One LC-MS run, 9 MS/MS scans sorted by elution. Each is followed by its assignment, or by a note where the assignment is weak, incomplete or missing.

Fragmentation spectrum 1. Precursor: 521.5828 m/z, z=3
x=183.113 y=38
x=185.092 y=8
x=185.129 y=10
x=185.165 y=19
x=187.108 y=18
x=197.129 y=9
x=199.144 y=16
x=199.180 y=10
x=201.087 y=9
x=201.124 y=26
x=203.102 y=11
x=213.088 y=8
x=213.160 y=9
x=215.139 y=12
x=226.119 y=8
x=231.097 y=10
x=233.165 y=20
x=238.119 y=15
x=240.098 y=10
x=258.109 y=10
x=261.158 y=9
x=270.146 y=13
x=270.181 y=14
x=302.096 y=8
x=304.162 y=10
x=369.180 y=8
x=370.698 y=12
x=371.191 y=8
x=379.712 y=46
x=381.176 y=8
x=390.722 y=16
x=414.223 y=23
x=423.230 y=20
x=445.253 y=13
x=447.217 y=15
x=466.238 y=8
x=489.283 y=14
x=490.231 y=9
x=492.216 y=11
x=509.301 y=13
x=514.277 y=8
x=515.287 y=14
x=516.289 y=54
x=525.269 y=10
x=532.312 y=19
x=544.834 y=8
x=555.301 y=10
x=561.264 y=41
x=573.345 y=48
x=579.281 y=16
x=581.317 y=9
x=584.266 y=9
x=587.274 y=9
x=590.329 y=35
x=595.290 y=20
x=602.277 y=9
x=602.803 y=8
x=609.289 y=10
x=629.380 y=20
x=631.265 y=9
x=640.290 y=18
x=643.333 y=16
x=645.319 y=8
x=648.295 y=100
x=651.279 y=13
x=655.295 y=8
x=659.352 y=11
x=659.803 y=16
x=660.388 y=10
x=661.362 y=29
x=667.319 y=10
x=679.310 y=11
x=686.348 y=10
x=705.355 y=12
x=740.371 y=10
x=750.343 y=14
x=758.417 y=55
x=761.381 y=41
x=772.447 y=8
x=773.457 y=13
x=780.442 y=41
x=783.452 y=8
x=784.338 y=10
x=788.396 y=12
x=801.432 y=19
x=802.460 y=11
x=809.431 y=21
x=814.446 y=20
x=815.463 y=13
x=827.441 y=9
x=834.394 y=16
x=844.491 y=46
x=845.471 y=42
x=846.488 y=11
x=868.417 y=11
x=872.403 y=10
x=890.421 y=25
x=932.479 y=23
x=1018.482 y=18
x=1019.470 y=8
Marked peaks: 187.108 b2 | 270.146 b3-H2O | 304.162 y2 | 447.217 y3 | 561.264 y4 | 584.266 b6-H2O | 602.277 b6 | 631.265 y5-NH3 | 648.295 y5 | 761.381 y6 | 872.403 y7-H2O | 890.421 y7 | 1018.482 y9
ID: SVTEQGAELSNE[Methyl]ER (80%) / SVTEQGAELSNEE[Methyl]R (10%)
Localization is not certain.

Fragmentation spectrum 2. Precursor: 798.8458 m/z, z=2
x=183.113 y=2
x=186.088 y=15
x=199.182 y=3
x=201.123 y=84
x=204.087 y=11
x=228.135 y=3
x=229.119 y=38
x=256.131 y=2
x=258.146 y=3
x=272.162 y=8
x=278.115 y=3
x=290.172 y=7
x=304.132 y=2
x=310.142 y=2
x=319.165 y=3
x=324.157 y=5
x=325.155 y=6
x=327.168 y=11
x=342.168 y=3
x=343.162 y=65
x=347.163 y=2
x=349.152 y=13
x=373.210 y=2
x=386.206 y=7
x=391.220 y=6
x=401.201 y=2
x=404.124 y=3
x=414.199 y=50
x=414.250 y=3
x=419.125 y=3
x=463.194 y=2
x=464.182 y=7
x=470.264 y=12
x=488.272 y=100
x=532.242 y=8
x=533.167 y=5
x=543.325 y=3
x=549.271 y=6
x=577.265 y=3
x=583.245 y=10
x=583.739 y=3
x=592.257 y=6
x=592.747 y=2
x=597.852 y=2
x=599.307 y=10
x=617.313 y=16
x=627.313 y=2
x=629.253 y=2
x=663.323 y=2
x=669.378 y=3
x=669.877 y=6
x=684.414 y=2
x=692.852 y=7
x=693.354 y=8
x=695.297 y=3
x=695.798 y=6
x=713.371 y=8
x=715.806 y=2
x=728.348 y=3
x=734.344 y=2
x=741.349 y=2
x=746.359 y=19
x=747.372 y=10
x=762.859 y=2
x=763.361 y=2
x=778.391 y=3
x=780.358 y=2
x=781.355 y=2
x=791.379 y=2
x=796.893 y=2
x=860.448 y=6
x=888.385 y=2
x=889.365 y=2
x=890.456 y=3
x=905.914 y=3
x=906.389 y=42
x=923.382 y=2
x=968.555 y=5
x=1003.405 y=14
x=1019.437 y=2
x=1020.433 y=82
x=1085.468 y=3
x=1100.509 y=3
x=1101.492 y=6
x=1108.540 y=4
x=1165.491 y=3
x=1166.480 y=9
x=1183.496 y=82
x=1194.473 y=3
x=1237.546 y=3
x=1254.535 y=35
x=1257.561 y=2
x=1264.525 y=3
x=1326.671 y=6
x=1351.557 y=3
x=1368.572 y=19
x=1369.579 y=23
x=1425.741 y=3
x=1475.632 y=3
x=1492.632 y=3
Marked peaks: 186.088 NA internal | 201.123 a2 | 228.135 IN internal | 229.119 b2 | 272.162 y2-H2O | 278.115 YN internal | 290.172 y2 | 324.157 PTE[Methyl]-H2O internal | 325.155 b3-H2O | 342.168 PTE[Methyl] internal | 343.162 b3 | 349.152 NAY internal | 373.210 y3-H2O | 386.206 a4 | 391.220 y3 | 404.124 NC[Carbamidomethyl]E internal | 414.199 b4 | 419.125 C[Carbamidomethyl]EE internal | 463.194 NAYN internal | 470.264 y4-H2O | 488.272 y4 | 533.167 NC[Carbamidomethyl]EE internal | 549.271 a5 | 577.265 b5 | 583.245 y9-H2O++ | 583.739 y9-NH3++ | 592.257 y9++ | 599.307 y5-H2O | 617.313 y5 | 728.348 y6-H2O | 746.359 y6 | 888.385 y7-H2O | 889.365 y7-NH3 | 906.389 y7 | 1003.405 y8-NH3 | 1020.433 y8 | 1165.491 y9-H2O | 1183.496 y9 | 1254.535 y10 | 1351.557 y11-NH3 | 1368.572 y11 | 1369.579 y11 13C
ID: DINAYNC[Carbamidomethyl]EEPTE[Methyl]K (90%)
Molecular formula: C66H101N17O27S

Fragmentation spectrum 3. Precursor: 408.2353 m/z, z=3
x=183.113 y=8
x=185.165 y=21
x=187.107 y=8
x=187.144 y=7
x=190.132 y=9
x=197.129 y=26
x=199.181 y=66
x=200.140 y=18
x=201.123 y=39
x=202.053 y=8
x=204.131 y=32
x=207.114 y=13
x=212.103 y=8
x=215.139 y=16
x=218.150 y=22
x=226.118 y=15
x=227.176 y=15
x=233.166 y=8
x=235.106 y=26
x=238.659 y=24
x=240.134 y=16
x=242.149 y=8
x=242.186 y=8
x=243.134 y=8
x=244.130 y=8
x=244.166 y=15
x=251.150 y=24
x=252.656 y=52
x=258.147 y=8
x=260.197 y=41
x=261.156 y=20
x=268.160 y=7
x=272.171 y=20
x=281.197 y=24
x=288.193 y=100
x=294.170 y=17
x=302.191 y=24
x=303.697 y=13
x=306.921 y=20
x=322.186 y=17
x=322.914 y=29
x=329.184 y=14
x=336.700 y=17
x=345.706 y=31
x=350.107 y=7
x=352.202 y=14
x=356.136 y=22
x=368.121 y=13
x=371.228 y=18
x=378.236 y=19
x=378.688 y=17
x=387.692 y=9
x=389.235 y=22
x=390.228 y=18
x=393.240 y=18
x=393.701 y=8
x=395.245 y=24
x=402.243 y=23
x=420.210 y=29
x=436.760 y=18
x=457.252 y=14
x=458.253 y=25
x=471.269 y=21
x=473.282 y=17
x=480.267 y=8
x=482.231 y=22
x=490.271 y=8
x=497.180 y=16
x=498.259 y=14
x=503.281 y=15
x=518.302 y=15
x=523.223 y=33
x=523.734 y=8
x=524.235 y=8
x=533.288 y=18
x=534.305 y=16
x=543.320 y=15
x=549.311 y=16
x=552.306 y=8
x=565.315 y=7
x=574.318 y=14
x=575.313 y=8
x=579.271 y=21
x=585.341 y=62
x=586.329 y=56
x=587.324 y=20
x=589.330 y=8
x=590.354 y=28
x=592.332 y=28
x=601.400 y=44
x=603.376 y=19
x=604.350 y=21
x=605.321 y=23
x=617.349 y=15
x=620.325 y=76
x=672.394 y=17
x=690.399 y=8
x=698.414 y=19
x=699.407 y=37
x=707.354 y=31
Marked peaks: 200.140 y2-H2O | 201.123 y2-NH3 | 204.131 b3++ | 218.150 y2 | 252.656 b4++ | 258.147 y5-H2O++ | 294.170 b2 | 302.191 b5++ | 336.700 b6-H2O++ | 345.706 b6++ | 389.235 b3-H2O | 390.228 b3-NH3 | 393.240 b7-H2O++ | 402.243 b7++ | 420.210 y4 | 503.281 b9++ | 533.288 y5 | 534.305 y10-H2O++ | 543.320 y10++ | 603.376 b5 | 620.325 y6 | 672.394 b6-H2O | 690.399 b6
ID: HRLPVSLS[Formyl]SAK (50%) / HRLPVSLSS[Formyl]AK (40%)
Localization is not certain.

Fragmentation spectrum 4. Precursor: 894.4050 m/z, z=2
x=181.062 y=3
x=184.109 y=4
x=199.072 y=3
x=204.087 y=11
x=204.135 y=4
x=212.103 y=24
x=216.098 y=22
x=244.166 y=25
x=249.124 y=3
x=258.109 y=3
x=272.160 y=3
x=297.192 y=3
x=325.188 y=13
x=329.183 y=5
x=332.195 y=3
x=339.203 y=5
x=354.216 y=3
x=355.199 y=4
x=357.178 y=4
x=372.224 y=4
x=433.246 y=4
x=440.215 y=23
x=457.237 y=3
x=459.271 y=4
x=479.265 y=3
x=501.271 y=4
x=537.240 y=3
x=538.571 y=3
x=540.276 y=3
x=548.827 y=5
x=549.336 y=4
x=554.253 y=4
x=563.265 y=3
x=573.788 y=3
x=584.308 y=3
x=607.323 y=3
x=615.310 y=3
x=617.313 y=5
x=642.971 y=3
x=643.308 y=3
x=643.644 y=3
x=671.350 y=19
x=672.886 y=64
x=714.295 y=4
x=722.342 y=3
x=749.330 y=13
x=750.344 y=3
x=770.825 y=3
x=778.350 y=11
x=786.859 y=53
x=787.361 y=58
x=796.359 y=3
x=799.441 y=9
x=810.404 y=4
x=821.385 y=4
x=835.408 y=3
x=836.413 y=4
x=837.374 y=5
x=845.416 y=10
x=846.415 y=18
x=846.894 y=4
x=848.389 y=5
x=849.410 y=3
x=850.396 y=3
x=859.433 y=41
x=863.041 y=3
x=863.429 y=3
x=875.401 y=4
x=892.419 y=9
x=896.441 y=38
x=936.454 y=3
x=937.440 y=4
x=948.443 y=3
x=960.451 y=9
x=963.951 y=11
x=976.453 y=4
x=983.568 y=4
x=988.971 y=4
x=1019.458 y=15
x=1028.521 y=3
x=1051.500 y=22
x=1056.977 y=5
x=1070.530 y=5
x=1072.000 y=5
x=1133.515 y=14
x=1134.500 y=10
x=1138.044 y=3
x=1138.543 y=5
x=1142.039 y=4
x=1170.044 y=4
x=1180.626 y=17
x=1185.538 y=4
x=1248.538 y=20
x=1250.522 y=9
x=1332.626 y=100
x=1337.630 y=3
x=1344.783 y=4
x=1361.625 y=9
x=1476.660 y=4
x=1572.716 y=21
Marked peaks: no assignments
ID: no confident match

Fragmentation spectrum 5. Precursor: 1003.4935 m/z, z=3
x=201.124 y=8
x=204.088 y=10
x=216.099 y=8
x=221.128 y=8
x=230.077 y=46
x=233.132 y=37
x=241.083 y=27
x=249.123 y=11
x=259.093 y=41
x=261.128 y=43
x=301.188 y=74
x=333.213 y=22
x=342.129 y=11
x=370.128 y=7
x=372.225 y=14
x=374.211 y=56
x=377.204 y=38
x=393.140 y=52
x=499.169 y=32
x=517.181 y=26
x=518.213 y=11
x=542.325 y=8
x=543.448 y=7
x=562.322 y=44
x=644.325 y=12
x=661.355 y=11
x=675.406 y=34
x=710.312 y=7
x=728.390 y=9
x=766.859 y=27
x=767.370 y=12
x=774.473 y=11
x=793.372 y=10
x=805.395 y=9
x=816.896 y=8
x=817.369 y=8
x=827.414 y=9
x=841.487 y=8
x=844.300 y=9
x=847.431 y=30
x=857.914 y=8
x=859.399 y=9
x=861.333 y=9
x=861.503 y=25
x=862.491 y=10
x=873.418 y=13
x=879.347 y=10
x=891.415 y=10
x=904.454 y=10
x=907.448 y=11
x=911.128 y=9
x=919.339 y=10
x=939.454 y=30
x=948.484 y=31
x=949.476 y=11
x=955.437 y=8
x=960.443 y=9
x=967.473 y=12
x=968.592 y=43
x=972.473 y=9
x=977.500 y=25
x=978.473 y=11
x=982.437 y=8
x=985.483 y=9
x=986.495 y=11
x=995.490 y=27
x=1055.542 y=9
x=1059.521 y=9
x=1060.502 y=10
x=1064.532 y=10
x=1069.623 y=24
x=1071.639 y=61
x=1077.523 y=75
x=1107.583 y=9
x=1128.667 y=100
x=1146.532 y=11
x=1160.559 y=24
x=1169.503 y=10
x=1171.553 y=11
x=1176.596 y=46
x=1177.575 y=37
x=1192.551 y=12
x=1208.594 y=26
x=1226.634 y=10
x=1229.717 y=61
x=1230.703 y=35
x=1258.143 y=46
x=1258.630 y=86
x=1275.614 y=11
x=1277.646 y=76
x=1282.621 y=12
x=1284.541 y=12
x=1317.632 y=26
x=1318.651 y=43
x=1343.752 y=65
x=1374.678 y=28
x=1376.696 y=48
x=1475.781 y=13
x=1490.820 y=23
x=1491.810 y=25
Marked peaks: 233.132 a2 | 261.128 b2 | 374.211 b3 | 644.325 y6-NH3 | 661.355 y6 | 766.859 b13++ | 847.431 y7 | 873.418 b8 | 907.448 b16-H2O++ | 948.484 y8 | 960.443 b9 | 1059.521 y9-H2O | 1060.502 y9-NH3 | 1077.523 y9 | 1146.532 b10 | 1160.559 y20++ | 1176.596 y10 | 1277.646 y11 | 1317.632 y23++ | 1376.696 y12 | 1475.781 y13
ID: M[Oxidation]LLADQGQSWKEEVVTVETWQEGSLK selected as M+1 (85%) / another sequence or form (15%)
Molecular formula: C132H207N33O45S

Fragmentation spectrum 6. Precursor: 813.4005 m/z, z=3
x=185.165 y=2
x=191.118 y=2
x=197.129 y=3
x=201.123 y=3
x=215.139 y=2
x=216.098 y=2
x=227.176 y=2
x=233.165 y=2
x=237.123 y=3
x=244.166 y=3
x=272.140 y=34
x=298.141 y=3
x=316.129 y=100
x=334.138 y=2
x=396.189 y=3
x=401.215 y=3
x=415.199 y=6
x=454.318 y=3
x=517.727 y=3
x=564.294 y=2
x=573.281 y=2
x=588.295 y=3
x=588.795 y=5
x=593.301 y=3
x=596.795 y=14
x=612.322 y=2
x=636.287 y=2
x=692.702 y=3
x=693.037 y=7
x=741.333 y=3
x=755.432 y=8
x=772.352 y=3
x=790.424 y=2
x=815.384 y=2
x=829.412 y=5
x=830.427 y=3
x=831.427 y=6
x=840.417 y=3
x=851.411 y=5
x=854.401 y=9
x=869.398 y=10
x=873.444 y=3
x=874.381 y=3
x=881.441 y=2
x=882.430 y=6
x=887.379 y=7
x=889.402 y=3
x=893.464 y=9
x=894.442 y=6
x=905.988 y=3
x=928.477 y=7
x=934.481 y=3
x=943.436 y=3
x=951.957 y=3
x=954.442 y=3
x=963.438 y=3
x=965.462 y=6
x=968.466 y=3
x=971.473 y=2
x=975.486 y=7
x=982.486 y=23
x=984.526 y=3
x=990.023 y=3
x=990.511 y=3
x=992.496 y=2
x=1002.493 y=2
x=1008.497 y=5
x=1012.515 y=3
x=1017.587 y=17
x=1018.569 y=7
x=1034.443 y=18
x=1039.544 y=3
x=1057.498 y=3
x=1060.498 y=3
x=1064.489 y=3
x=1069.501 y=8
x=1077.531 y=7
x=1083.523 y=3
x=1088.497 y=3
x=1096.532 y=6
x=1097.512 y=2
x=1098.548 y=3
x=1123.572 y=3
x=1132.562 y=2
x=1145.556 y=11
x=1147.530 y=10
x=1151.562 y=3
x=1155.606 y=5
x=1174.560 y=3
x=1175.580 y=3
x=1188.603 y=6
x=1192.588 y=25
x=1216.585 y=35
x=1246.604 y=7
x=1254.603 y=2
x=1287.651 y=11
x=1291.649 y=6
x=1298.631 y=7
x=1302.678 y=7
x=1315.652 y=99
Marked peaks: no assignments
ID: none found

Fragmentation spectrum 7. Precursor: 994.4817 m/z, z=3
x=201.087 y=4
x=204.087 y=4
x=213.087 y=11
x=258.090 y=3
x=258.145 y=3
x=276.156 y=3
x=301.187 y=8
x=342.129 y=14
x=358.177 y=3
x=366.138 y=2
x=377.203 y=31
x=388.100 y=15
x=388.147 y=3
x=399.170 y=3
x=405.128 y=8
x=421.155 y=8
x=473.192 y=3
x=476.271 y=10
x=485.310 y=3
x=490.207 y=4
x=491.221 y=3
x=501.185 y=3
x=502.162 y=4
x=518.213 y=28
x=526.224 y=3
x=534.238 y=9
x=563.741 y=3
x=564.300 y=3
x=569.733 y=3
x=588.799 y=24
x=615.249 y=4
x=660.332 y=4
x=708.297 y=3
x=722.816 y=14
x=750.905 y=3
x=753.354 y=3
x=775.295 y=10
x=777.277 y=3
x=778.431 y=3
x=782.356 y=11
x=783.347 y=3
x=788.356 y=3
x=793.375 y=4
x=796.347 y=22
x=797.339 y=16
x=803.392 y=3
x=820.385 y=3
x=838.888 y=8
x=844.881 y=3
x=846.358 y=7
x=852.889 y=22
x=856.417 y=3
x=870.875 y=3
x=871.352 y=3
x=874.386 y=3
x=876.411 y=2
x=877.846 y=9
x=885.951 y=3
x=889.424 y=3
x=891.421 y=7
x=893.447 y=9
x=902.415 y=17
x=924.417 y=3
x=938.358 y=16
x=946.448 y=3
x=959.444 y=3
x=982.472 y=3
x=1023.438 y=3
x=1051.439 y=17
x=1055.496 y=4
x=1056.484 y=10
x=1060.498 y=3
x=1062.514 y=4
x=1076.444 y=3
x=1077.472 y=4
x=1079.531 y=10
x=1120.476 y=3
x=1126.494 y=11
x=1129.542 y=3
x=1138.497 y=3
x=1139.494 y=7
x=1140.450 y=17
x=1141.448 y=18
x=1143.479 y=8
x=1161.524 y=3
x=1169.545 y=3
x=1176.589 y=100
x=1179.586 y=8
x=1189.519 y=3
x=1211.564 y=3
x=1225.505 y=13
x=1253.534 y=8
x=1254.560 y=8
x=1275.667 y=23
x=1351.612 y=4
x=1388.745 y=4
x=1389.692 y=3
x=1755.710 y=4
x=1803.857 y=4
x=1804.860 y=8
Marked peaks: 201.087 b2 | 258.145 y2-NH3 | 564.300 y5 | 588.799 y10++ | 722.816 b13++ | 778.431 y7 | 796.347 b14++ | 852.889 b15++ | 893.447 y8 | 902.415 b16++ | 1056.484 b10 | 1062.514 y9-NH3 | 1079.531 y9 | 1129.542 y19-NH3++ | 1169.545 b11 | 1176.589 y10 | 1275.667 y11 | 1388.745 y12 | 1803.857 b16 | 1804.860 b16 13C
ID: AEGDGKM[Oxidation]HITLC[Carbamidomethyl]DFIVPWDTLSTTQK selected as M+2 (90%)
Molecular formula: C130H203N33O43S2

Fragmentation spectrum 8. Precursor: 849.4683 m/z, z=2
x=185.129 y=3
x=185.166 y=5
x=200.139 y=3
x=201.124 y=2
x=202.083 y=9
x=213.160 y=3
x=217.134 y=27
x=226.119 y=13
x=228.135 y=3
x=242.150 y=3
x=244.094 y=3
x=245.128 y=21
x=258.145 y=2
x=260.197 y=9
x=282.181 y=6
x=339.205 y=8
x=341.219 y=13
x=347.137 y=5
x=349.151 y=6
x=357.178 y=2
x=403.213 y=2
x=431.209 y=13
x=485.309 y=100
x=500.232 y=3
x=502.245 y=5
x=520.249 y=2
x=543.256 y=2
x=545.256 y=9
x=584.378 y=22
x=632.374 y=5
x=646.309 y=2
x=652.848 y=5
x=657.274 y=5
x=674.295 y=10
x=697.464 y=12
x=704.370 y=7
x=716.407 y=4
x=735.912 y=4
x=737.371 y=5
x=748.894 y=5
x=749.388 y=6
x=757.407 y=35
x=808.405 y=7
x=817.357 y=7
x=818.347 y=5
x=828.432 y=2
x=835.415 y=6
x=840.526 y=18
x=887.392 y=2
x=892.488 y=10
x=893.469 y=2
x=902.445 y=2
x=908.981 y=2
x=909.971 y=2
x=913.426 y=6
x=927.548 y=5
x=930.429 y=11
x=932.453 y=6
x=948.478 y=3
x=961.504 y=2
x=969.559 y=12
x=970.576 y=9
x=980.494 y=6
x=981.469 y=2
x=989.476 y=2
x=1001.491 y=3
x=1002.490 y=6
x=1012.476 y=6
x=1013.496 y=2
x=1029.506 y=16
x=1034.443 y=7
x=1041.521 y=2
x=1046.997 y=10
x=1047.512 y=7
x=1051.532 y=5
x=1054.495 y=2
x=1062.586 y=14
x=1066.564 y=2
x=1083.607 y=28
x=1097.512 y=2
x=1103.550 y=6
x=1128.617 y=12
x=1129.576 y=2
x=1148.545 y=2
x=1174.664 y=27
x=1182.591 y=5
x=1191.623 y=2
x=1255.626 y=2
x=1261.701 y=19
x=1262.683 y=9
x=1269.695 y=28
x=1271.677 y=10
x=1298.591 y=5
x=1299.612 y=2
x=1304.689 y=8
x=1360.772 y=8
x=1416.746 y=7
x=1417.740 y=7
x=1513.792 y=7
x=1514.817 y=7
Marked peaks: 185.129 b2 | 260.197 y2 | 282.181 b3 | 339.205 PQI internal | 431.209 PFW internal | 485.309 y4 | 545.256 PFWN internal | 584.378 y5 | 674.295 PFWNE internal | 697.464 y6 | 748.894 y12-NH3++ | 757.407 y12++ | 817.357 PFWNEE[Methyl] internal | 840.526 y7 | 969.559 y8 | 1066.564 y9-NH3 | 1083.607 y9 | 1269.695 y10 | 1416.746 y11 | 1417.740 y11 13C | 1513.792 y12
ID: ALPFWNEE[Methyl]IVPQIK (85%) / another sequence or form (15%)
Molecular formula: C82H124N18O21

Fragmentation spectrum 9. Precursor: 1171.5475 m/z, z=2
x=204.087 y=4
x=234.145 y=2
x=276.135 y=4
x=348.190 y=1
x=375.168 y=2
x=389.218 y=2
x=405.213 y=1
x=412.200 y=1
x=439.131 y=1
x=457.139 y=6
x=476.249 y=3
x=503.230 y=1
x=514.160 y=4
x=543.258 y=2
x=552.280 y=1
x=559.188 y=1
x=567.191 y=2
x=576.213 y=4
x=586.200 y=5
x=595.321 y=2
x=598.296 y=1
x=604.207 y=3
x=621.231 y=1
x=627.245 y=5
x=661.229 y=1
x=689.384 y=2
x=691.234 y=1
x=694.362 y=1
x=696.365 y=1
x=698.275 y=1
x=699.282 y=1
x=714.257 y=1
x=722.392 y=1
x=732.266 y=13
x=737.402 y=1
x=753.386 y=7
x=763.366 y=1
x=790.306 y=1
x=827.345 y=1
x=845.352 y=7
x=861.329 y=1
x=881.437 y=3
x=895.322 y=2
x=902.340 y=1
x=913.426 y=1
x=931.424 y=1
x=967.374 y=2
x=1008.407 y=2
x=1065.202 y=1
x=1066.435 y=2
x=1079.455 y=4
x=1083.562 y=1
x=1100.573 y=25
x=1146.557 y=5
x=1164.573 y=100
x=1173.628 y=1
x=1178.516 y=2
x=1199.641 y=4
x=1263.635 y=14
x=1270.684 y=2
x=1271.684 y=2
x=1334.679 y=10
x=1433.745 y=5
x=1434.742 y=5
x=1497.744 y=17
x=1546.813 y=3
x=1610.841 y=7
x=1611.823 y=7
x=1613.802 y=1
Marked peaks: 234.145 y2 | 276.135 FQ internal | 348.190 IYA internal | 389.218 FQI internal | 405.213 QIY internal | 412.200 PWQ internal | 439.131 b4-H2O | 457.139 b4 | 476.249 SFQI internal | 514.160 C[Trioxidation]SFQ internal | 552.280 FQIY internal | 576.213 a5 | 586.200 b5-H2O | 595.321 y5 | 604.207 b5 | 689.384 y7-CH4SO | 696.365 y6 | 714.257 b6-H2O | 732.266 b6 | 753.386 y7 | 827.345 b7-H2O | 845.352 b7 | 881.437 y8 | 1008.407 b8 | 1079.455 b9 | 1100.573 y10-CH4SO | 1146.557 y10-H2O | 1164.573 y10 | 1178.516 b10 | 1199.641 y11-CH4SO | 1263.635 y11 | 1270.684 y12-CH4SO | 1271.684 y12-CH4SO 13C | 1334.679 y12 | 1433.745 y13-CH4SO | 1434.742 y13-CH4SO 13C | 1497.744 y13 | 1610.841 y14
ID: AFC[Trioxidation]SFQIYAVPWQGTM[Oxidation]TLSK (85%) / another sequence or form (15%)
Molecular formula: C106H156N24O32S2

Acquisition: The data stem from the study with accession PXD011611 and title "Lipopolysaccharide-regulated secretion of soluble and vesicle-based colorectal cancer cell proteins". The material is from Homo sapiens. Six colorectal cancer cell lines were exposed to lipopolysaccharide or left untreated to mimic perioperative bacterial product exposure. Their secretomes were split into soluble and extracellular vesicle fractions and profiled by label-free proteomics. Sample conditions: health: colorectal cancer. The protease here was trypsin. Spectra were acquired by HCD fragmentation; the instrument was Q Exactive.